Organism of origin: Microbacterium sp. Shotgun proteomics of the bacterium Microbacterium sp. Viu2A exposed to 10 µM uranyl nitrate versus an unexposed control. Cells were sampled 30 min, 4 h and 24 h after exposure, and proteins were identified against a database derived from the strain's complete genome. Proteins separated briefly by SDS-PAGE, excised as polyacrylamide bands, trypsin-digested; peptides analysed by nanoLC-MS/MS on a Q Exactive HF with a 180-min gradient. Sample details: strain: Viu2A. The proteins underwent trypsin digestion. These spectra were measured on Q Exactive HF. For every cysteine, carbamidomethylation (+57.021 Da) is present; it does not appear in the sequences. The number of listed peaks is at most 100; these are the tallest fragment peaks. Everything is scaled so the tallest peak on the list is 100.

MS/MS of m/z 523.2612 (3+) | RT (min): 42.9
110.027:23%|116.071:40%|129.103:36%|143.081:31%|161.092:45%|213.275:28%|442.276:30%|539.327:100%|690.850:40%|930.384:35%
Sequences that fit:
1) STDDERPEVPAVPR - 0.60
Precursor neutral mass: 1566.762 Da
Annotated peaks: 539.327 is y5, 161.092 is a2, 930.384 is b8, 442.276 is y4